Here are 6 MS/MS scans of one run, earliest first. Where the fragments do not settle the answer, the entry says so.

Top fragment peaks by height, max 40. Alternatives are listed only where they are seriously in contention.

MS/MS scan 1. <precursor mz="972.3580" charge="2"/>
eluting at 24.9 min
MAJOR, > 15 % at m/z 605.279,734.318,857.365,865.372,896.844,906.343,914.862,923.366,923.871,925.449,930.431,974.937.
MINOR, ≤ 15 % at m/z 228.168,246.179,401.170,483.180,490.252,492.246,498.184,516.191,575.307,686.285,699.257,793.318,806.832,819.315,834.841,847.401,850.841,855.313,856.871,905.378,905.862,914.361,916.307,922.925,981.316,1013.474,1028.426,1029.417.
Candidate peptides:
- ES[+79.9663]TESSNTT[+79.9663]IEDEDVK (less likely, 15%)
- ESTES[+79.9663]SNTT[+79.9663]IEDEDVK (less likely, 15%)
- ESTES[+79.9663]S[+79.9663]NTTIEDEDVK (less likely, 10%)
- ES[+79.9663]TESS[+79.9663]NTTIEDEDVK (less likely, 10%)
Peak assignments (best match): 246.179: y2, 490.252: y4, 605.279: y5, 734.318: y6, 847.401: y7, 1028.426: y8, 916.307: b8, 930.431: y8-H3PO4, 516.191: b5-H3PO4, 923.366: precursor-H3PO4++, 923.871: precursor-H3PO4++ iso1

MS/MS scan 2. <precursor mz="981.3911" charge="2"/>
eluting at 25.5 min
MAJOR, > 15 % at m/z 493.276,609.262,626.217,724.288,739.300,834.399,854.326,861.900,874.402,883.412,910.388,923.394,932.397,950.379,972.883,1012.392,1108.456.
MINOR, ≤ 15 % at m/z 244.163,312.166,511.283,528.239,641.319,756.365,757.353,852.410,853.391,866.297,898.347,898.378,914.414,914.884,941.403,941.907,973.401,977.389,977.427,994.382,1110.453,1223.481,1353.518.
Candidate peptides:
- KNS[+79.9663]TDLDSAPEDPTS[+79.9663]PK (about even, 60%)
- KNS[+79.9663]TDLDSAPEDPT[+79.9663]SPK (less likely, 25%)
- KNST[+79.9663]DLDSAPEDPTS[+79.9663]PK (less likely, 10%)
Peak assignments (best match): 244.163: y2, 609.262: y5, 724.288: y6, 950.379: y8, 1108.456: y10, 1223.481: y11, 626.217: b5, 739.300: b6, 854.326: b7, 1012.392: b9, 1353.518: b12, 511.283: y5-H3PO4, 852.410: y8-H3PO4, 312.166: b3-H3PO4, 528.239: b5-H3PO4, 641.319: b6-H3PO4, 914.414: b9-H3PO4, 994.382: b9-H2O, 932.397: precursor-H3PO4++, 972.883: precursor-NH3++

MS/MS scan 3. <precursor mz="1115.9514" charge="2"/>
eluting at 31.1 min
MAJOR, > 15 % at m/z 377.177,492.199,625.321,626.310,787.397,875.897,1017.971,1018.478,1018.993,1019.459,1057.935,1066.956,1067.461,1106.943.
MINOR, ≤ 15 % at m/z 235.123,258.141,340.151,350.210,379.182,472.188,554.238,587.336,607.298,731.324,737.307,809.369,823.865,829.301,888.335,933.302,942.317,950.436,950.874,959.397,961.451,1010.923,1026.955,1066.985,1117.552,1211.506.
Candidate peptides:
- IHVSDQELQS[+79.9663]ANAS[+79.9663]VDDSR (highly likely, 90%)
PTMs: phosphorylation on S10 and phosphorylation on S14
Matched intensity: 37%
Bond coverage: 6 of 18
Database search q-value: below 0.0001
Peak assignments: 377.177: y3, 492.199: y4, 829.301: y7, 350.210: b3, 809.369: b7, 737.307: b13++, 731.324: y7-H3PO4, 1066.956: precursor-H3PO4++, 1106.943: precursor-H2O++, 1067.461: precursor-H3PO4++ iso1

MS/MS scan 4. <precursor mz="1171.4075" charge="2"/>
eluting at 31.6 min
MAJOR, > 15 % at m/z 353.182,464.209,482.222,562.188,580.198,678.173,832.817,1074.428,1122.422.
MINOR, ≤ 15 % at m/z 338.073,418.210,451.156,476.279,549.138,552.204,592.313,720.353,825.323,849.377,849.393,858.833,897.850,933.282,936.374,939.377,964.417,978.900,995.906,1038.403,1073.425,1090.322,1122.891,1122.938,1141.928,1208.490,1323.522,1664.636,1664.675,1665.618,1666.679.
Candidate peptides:
- S[+79.9663]S[+79.9663]TLEPEDDDEDEEDTVTR (more likely than not, 70%)
- SS[+79.9663]T[+79.9663]LEPEDDDEDEEDTVTR (less likely, 15%)
- S[+79.9663]ST[+79.9663]LEPEDDDEDEEDTVTR (less likely, 15%)
Peak assignments (best match): 476.279: y4, 720.353: y6, 849.393: y7, 964.417: y8, 1208.490: y10, 1323.522: y11, 1664.636: y14, 832.817: y14++, 549.138: b4, 678.173: b5, 995.906: y17-NH3++, 338.073: b3-H3PO4, 451.156: b4-H3PO4, 580.198: b5-H3PO4, 1122.422: precursor-H3PO4++

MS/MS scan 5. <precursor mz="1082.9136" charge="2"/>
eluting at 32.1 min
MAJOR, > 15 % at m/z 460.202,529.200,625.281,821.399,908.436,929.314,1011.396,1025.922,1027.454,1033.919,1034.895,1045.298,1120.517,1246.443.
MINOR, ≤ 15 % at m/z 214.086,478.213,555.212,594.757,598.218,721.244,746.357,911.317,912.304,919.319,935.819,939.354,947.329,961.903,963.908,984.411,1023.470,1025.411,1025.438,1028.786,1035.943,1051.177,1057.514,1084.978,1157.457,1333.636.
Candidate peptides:
- GSGSGGSGSDS[+79.9663]EPDSPVFEDSK (less likely, 30%)
- GSGSGGS[+79.9663]GSDSEPDSPVFEDSK (less likely, 20%)
- GSGSGGSGS[+79.9663]DSEPDSPVFEDSK (less likely, 20%)
- GSGS[+79.9663]GGSGSDSEPDSPVFEDSK (less likely, 10%)
Peak assignments (best match): 478.213: y4, 625.281: y5, 821.399: y7, 908.436: y8, 1023.470: y9, 1120.517: y10, 1045.298: b12, 460.202: y4-H2O, 961.903: y20-H3PO4++, 529.200: b8-H2O, 947.329: b12-H3PO4, 1246.443: b15-H3PO4, 1033.919: precursor-H3PO4++

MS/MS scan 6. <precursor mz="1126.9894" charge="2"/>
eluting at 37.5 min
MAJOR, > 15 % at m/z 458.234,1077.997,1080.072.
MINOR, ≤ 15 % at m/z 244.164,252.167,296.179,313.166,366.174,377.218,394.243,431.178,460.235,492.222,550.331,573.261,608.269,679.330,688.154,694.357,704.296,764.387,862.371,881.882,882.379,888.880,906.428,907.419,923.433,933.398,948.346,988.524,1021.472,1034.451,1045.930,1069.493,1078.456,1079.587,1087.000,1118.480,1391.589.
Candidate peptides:
- KPS[+79.9663]VPDSASPADDSFVDPGER (highly likely, 85%)
PTMs: phosphorylation on S3
Matched intensity: 55%
Bond coverage: 7 of 20
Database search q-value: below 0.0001
Peak assignments: 458.234: y4, 573.261: y5, 906.428: y8, 1021.472: y9, 1391.589: y13, 492.222: b4, 704.296: b6, 862.371: b8, 394.243: b4-H3PO4, 764.387: b8-H3PO4, 1077.997: precursor-H3PO4++, 1118.480: precursor-NH3++

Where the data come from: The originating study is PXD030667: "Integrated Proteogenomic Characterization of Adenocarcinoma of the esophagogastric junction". Organism: Homo sapiens. Peptides were generated by digestion with trypsin. MS/MS acquired on autoflex.